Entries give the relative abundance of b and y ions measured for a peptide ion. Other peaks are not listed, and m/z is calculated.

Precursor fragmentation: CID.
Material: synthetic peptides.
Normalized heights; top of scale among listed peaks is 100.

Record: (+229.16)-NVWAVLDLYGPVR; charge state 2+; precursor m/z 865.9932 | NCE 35
344.213	23	b_1
428.262	5	y_4
443.282	23	b_2
591.325	6	y_5
629.361	18	b_3
694.390	1	y_12²⁺
700.398	26	b_4
704.409	100	y_6
799.466	22	b_5
819.436	14	y_7
912.550	10	b_6
932.520	17	y_8
1027.577	66	b_7
1031.588	18	y_9
1102.625	25	y_10
1140.661	9	b_8
1288.705	30	y_11
1303.725	4	b_9
1360.746	5	b_10
1387.773	13	y_12
1556.867	4	b_12

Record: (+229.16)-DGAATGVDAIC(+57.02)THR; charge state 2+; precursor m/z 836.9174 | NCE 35
312.178	3	y_2
345.197	20	b_1
402.219	8	b_2
413.226	3	y_3
473.256	18	b_3
486.240	1	y_8²⁺
544.293	16	b_4
565.275	1	y_10²⁺
573.256	9	y_4
636.312	3	y_12²⁺
645.341	11	b_5
664.822	2	y_13²⁺
686.340	5	y_5
702.362	10	b_6
749.862	5	b_13²⁺
757.377	100	y_6
801.430	14	b_7
872.404	15	y_7
916.457	86	b_8
971.473	5	y_8
987.494	11	b_9
1028.494	19	y_9
1100.578	12	b_10
1129.542	17	y_10
1200.579	17	y_11
1260.609	5	b_11
1271.616	6	y_12
1328.638	26	y_13
1361.657	4	b_12
1498.716	20	b_13

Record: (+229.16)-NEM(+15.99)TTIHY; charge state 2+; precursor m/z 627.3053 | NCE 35
319.140	35	y_2
344.213	1	b_1
432.224	3	y_3
473.256	5	b_2
533.272	2	y_4
536.768	100	b_7²⁺
620.291	11	b_3
721.339	1	b_4
822.386	6	b_5
935.471	27	b_6

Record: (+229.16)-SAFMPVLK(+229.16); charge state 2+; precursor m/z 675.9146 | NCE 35
317.202	9	b_1
343.244	4	y_4²⁺
376.276	59	y_1
388.239	18	b_2
489.360	47	y_2
535.308	54	b_3
588.428	3	y_3
666.348	100	b_4
685.481	83	y_4
763.401	4	b_5
816.521	26	y_5
862.469	41	b_6
963.590	23	y_6
975.553	47	b_7
1034.627	14	y_7

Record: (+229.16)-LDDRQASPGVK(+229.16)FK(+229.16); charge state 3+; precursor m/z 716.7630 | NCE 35
343.254	8	b_1
365.208	2	b_4²⁺
376.276	27	y_1
429.238	3	b_5²⁺
440.805	7	y_3²⁺
458.281	38	b_2
464.756	7	b_6²⁺
490.339	6	y_4²⁺
508.272	5	b_7²⁺
518.850	4	y_5²⁺
523.344	17	y_2
556.799	7	b_8²⁺
567.376	49	y_6²⁺
573.308	51	b_3
585.309	8	b_9²⁺
610.892	12	y_7²⁺
634.843	6	b_10²⁺
646.411	13	y_8²⁺
710.440	20	y_9²⁺
729.409	6	b_4
788.490	100	y_10²⁺
813.472	13	b_11²⁺
846.004	100	y_11²⁺
857.468	4	b_5
880.602	8	y_3
887.007	8	b_12²⁺
903.517	16	y_12²⁺
928.505	5	b_6
979.670	16	y_4
1015.537	7	b_7
1036.692	4	y_5
1112.590	1	b_8
1133.745	13	y_6
1169.611	2	b_9
1220.777	3	y_7
1268.680	4	b_10
1291.814	1	y_8
1419.872	2	y_9

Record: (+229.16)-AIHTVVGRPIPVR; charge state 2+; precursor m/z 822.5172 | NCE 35
274.187	3	y_2
301.207	50	b_1
371.240	23	y_3
414.291	77	b_2
425.771	3	b_6²⁺
484.324	2	y_4
532.332	16	b_8²⁺
547.346	6	y_10²⁺
551.350	50	b_3
580.859	2	b_9²⁺
581.377	100	y_5
615.875	23	y_11²⁺
637.401	33	b_10²⁺
652.398	35	b_4
672.417	18	y_12²⁺
685.927	10	b_11²⁺
735.461	98	b_12²⁺
737.478	24	y_6
751.466	44	b_5
794.500	26	y_7
850.535	48	b_6
893.568	17	y_8
907.556	16	b_7
992.636	11	y_9
1063.657	61	b_8
1093.684	16	y_10
1160.710	1	b_9
1230.743	21	y_11
1273.794	31	b_10
1343.827	7	y_12
1370.847	1	b_11
1469.915	66	b_12

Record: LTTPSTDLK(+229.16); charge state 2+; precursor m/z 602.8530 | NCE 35
215.139	1	b_2
316.187	2	b_3
376.276	18	y_1
445.263	100	y_6²⁺
489.360	14	y_2
495.787	65	y_7²⁺
500.271	2	b_5
546.311	4	y_8²⁺
705.434	5	y_4
716.346	6	b_7
792.466	3	y_5
829.430	3	b_8
889.519	31	y_6
990.567	5	y_7

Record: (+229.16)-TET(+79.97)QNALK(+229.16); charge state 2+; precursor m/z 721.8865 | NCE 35
331.218	11	b_1
337.724	1	y_4²⁺
376.276	71	y_1
401.753	2	y_5²⁺
460.260	33	b_2
489.360	38	y_2
492.260	2	y_6²⁺
556.781	13	y_7²⁺
560.397	32	y_3
641.274	18	b_3
674.440	39	y_4
769.333	2	b_4
802.498	100	y_5
883.376	21	b_5
954.413	21	b_6
983.512	11	y_6
1067.497	30	b_7
1112.555	3	y_7

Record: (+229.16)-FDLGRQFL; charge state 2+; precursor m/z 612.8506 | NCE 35
279.170	3	y_2
310.679	1	y_5²⁺
377.239	8	b_1
409.740	18	b_5²⁺
473.769	10	b_6²⁺
492.266	100	b_2
547.303	18	b_7²⁺
563.330	3	y_4
605.350	9	b_3
620.352	9	y_5
662.371	9	b_4
733.436	82	y_6
818.472	5	b_5
848.462	9	y_7

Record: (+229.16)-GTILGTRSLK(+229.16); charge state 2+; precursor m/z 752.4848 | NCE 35
287.192	13	b_1
376.276	73	y_1
388.239	47	b_2
445.785	7	y_6²⁺
464.793	17	b_7²⁺
489.360	27	y_2
501.323	90	b_3
502.327	23	y_7²⁺
508.309	20	b_8²⁺
558.869	20	y_8²⁺
564.851	20	b_9²⁺
576.392	77	y_3
609.393	7	y_9²⁺
614.407	83	b_4
671.429	30	b_5
732.493	27	y_4
772.477	13	b_6
833.541	17	y_5
890.562	100	y_6
928.578	40	b_7
1003.646	80	y_7
1015.610	13	b_8
1116.730	33	y_8
1128.694	40	b_9
1217.778	20	y_9

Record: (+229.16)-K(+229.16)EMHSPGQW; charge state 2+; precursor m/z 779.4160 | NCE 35
333.156	3	y_2
390.177	2	y_3
486.206	2	y_8²⁺
487.230	35	y_4
492.789	12	b_4²⁺
536.305	23	b_5²⁺
574.262	15	y_5
584.831	4	b_6²⁺
587.428	7	b_1
613.342	11	b_7²⁺
677.371	100	b_8²⁺
711.321	8	y_6
716.471	22	b_2
842.361	4	y_7
847.511	10	b_3
971.404	2	y_8
984.570	35	b_4
1071.602	56	b_5
1225.676	2	b_7